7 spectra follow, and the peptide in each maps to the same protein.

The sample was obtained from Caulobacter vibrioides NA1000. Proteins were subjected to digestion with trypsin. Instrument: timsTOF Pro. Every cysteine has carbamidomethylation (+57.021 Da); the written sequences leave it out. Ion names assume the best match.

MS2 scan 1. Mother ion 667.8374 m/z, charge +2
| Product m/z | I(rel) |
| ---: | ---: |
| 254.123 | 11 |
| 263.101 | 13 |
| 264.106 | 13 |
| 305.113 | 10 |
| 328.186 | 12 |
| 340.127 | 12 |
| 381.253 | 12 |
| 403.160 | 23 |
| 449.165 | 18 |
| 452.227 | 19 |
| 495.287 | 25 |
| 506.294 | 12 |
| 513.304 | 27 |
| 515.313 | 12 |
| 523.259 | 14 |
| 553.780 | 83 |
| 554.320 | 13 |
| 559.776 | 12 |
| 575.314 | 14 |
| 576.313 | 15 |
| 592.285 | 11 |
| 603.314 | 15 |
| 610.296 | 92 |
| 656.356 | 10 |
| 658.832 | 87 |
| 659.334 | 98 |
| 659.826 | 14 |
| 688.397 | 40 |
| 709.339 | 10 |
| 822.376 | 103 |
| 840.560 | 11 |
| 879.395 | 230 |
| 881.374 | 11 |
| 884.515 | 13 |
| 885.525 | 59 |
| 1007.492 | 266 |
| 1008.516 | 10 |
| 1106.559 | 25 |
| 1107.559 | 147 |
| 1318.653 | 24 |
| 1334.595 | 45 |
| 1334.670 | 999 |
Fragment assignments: 328.19 [b3] | 452.23 [y4] | 495.29 [b5-H2O] | 513.30 [b5] | 523.26 [y5] | 553.78 [y11 2+] | 592.29 [y6-H2O] | 603.31 [y12 2+] | 610.30 [y6] | 658.83 [prec-H2O 2+] | 659.33 [prec-NH3 2+] | 822.38 [y8] | 879.40 [y9] | 1007.49 [y10] | 1106.56 [y11] | 1334.67 [prec]
Peptide call: EVVKGPDSAYGGR
Probability: 99%

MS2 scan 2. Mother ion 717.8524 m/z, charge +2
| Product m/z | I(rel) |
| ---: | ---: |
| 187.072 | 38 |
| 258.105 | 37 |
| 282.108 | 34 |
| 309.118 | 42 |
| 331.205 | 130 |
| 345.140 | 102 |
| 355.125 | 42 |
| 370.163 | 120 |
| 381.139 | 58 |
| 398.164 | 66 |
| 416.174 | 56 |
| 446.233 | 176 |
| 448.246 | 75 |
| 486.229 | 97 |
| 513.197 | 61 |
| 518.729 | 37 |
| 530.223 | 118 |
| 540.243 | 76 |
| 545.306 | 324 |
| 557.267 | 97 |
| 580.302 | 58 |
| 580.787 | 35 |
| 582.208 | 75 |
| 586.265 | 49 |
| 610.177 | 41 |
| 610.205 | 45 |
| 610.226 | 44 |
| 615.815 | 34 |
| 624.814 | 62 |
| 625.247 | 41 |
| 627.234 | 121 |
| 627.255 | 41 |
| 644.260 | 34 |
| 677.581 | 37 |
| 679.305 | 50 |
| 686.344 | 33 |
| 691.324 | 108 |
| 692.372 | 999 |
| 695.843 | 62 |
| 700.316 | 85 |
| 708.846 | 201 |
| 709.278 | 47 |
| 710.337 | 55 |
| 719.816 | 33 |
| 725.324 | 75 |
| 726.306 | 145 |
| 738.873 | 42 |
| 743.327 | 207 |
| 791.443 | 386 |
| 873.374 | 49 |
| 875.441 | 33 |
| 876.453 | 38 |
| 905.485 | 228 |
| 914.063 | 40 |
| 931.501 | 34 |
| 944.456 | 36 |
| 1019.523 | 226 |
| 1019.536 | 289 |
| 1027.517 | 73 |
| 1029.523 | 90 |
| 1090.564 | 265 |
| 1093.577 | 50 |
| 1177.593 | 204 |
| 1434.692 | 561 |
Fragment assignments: 187.07 [b2] | 258.11 [b3] | 331.21 [y3] | 345.14 [b4] | 398.16 [b5-H2O] | 416.17 [b5] | 446.23 [y4] | 513.20 [b6-NH3] | 530.22 [b6] | 545.31 [y5] | 580.30 [y11-H2O 2+] | 580.79 [y11-NH3 2+] | 615.82 [y12-H2O 2+] | 624.81 [y12 2+] | 627.23 [b7-NH3] | 644.26 [b7] | 692.37 [y6] | 708.85 [prec-H2O 2+] | 725.32 [b8-H2O] | 726.31 [b8-NH3] | 743.33 [b8] | 791.44 [y7] | 873.37 [b9-NH3] | 905.49 [y8] | 1019.52 [y9] | 1090.56 [y10] | 1177.59 [y11] | 1434.69 [prec]
Peptide call: GQ[+0.9840]ASANNVFVDGVR
Probability: 99%

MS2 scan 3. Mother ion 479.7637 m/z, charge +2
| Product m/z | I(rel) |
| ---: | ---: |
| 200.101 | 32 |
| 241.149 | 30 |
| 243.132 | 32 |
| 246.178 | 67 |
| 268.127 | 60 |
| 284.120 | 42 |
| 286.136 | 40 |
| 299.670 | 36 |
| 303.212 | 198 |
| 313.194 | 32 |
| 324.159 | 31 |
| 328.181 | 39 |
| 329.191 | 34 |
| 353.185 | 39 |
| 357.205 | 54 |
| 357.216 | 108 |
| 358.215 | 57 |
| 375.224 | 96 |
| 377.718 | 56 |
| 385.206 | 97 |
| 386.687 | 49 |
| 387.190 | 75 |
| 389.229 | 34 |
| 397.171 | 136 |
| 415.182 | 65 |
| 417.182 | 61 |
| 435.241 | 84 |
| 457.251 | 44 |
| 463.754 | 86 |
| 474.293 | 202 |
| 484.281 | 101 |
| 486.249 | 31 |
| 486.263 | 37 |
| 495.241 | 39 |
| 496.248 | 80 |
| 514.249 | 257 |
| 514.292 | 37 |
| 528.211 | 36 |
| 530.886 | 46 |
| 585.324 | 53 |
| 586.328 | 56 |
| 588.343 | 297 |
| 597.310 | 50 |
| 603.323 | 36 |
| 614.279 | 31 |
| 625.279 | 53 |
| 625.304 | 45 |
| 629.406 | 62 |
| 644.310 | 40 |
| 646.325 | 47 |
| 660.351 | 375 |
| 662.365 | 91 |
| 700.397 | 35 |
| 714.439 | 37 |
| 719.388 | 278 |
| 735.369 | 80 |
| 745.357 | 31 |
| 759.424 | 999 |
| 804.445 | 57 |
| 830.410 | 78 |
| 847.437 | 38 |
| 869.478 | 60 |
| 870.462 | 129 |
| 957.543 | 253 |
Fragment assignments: 200.10 [b2] | 246.18 [y2] | 268.13 [internal VGE-H2O] | 286.14 [internal VGE] | 357.22 [y3-H2O] | 375.22 [y3] | 385.21 [internal VGEV] | 415.18 [internal GEVE] | 435.24 [y8-H2O 2+] | 474.29 [y4] | 585.32 [y5-H2O] | 603.32 [y5] | 660.35 [y6] | 759.42 [y7] | 869.48 [y8-H2O] | 870.46 [y8-NH3]
Peptide call: AQVGEVEVK
Probability: 99%

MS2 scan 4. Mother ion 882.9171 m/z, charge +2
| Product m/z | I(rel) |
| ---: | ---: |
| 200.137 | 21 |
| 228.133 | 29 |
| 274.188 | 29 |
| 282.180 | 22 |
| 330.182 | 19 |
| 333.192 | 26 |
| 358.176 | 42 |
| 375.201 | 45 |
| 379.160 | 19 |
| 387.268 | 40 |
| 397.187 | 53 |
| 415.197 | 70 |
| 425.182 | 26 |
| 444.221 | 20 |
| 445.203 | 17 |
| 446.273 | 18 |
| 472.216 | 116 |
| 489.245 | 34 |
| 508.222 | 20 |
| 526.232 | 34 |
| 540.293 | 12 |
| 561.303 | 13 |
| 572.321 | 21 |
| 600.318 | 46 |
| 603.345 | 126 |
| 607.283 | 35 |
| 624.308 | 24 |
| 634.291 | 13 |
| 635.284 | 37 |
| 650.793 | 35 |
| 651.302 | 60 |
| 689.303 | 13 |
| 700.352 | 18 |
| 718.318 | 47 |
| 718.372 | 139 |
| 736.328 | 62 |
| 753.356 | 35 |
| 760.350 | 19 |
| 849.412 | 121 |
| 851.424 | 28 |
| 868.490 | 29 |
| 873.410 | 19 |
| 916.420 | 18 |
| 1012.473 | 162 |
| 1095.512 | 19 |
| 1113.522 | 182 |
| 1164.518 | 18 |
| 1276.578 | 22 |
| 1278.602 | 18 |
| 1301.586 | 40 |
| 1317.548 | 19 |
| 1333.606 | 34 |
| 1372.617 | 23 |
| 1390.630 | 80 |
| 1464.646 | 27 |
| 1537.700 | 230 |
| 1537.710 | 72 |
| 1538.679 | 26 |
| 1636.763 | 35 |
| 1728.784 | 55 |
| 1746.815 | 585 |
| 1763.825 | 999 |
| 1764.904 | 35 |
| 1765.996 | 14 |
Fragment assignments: 200.14 [a2] | 228.13 [b2] | 274.19 [y2] | 358.18 [b3-NH3] | 375.20 [b3] | 379.16 [internal GGYT] | 387.27 [y3] | 415.20 [b4-NH3] | 425.18 [internal FGGY] | 472.22 [b5-NH3] | 489.25 [b5] | 603.35 [y5] | 634.29 [b6-H2O] | 635.28 [b6-NH3] | 718.37 [y6] | 736.33 [b7-NH3] | 753.36 [b7] | 760.35 [y13-H2O 2+] | 849.41 [y7] | 916.42 [b8] | 1012.47 [y8] | 1095.51 [y9-H2O] | 1113.52 [y9] | 1276.58 [y10] | 1333.61 [y11] | 1372.62 [y12-H2O] | 1390.63 [y12] | 1537.70 [y13] | 1636.76 [y14]
Peptide call: QVFGGYTYMDSELVR
Probability: 99%

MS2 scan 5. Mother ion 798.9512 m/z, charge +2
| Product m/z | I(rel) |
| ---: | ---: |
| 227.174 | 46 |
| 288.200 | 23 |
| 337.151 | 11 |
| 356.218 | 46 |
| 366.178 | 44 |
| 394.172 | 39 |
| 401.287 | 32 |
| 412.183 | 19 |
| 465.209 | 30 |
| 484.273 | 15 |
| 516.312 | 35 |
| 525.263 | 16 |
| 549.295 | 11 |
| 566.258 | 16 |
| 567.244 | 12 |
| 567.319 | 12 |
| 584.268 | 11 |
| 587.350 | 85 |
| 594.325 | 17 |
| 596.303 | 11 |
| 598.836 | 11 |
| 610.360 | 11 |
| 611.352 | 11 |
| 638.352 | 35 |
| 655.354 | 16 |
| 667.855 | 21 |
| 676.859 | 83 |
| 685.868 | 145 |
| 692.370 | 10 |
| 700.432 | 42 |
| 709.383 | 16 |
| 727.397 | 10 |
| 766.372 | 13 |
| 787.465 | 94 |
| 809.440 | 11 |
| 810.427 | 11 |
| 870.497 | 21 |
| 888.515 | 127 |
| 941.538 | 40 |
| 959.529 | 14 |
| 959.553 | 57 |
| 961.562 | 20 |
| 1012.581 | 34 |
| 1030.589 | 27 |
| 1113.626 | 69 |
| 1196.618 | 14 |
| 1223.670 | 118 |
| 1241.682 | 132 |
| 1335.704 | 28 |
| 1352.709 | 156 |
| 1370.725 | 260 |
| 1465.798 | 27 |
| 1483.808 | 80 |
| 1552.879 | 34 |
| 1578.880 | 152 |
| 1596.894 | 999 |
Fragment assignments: 227.17 [b2] | 288.20 [y2] | 356.22 [b3] | 401.29 [y3] | 412.18 [internal EQT[-18.0106]A] | 484.27 [b4] | 516.31 [y4] | 549.30 [b5-H2O] | 567.32 [b5] | 587.35 [y5] | 638.35 [b6] | 676.86 [y13-H2O 2+] | 685.87 [y13 2+] | 692.37 [b7-NH3] | 700.43 [y6] | 709.38 [b7] | 787.47 [y7] | 810.43 [b8] | 870.50 [y8-H2O] | 888.52 [y8] | 941.54 [y9-H2O] | 959.55 [y9] | 1012.58 [y10-H2O] | 1030.59 [y10] | 1113.63 [y11] | 1196.62 [b12] | 1223.67 [y12-H2O] | 1241.68 [y12] | 1352.71 [y13-H2O] | 1370.73 [y13] | 1465.80 [y14-H2O] | 1483.81 [y14] | 1596.89 [prec]
Peptide call: IIEQT[-18.0106]AATSLADILR
Probability: 90%

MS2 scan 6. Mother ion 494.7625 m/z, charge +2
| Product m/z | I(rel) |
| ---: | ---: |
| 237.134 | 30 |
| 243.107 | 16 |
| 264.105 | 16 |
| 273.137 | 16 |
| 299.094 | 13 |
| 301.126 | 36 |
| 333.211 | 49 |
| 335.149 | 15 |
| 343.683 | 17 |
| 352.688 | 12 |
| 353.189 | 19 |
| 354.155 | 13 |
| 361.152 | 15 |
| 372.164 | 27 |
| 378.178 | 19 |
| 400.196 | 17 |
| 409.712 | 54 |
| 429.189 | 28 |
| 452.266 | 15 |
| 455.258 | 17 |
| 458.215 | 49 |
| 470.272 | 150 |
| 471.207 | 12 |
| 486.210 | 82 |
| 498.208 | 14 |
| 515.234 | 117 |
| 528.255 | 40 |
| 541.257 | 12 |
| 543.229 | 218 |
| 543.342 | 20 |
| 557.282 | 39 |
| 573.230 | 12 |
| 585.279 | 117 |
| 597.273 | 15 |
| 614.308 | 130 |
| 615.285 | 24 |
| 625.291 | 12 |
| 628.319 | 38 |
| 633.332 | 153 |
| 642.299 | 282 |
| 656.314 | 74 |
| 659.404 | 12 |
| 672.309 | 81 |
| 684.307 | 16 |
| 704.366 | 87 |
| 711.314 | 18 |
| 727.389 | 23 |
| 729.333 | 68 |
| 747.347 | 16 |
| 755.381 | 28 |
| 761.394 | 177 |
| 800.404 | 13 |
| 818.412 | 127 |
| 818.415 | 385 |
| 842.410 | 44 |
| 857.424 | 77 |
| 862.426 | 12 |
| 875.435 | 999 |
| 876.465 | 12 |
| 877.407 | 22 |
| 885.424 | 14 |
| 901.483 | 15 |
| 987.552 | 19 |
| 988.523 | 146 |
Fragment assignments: 237.13 [internal HV] | 243.11 [internal GGGA] | 333.21 [y3] | 343.68 [y6-H2O 2+] | 352.69 [y6 2+] | 372.16 [internal AYH] | 400.20 [internal YHV] | 409.71 [y8 2+] | 429.19 [internal GAYH] | 452.27 [y4-H2O] | 470.27 [y4] | 628.32 [a7] | 633.33 [y5] | 656.31 [b7] | 704.37 [y6] | 727.39 [a8] | 755.38 [b8] | 761.39 [y7] | 800.40 [y8-H2O] | 818.42 [y8] | 842.41 [b9] | 857.42 [y9-H2O] | 875.44 [y9] | 988.52 [prec]
Peptide call: LGGGAYHVSK
Probability: 99%

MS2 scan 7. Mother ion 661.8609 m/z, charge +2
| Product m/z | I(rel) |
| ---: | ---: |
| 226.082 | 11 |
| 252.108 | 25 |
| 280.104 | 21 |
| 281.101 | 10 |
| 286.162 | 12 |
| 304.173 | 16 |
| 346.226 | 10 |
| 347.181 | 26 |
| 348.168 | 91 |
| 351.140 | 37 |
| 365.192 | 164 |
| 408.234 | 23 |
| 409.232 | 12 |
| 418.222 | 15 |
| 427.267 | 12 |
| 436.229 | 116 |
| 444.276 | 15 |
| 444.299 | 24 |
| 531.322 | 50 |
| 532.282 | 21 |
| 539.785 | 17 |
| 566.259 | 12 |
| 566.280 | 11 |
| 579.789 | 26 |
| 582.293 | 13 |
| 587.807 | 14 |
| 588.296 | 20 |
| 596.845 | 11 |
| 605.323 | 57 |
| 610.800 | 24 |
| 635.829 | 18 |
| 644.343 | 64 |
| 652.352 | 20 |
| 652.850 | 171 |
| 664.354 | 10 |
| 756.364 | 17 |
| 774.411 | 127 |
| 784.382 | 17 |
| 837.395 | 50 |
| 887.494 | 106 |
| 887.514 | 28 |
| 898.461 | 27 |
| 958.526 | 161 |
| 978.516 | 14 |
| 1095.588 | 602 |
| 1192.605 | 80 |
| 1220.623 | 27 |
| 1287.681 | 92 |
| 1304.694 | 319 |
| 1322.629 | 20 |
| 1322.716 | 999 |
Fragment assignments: 252.11 [internal NH] | 347.18 [b3-H2O] | 348.17 [b3-NH3] | 365.19 [b3] | 408.23 [a4] | 418.22 [b4-H2O] | 427.27 [y4-NH3] | 436.23 [b4] | 444.30 [y4] | 531.32 [y5] | 532.28 [b5-NH3] | 539.79 [y10-NH3 2+] | 605.32 [y11 2+] | 652.85 [prec-H2O 2+] | 774.41 [y7] | 887.49 [y8] | 958.53 [y9] | 978.52 [b9] | 1095.59 [y10] | 1192.61 [y11-NH3] | 1322.72 [prec]
Peptide call: LNHALNESVAVR
Probability: 99%

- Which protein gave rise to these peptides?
  TonB-dependent receptor (CCNA_00028, A0A0H3C5S7).

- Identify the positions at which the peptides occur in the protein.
  IIEQTAATSLADILR (91-105), GQASANNVFVDGVR (129-142), EVVKGPDSAYGGR (158-170), LNHALNESVAVR (208-219), AQVGEVEVK (617-625), QVFGGYTYMDSELVR (640-654), LGGGAYHVSK (688-697).

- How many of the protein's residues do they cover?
  Of 773 residues, they cover 88 (11%).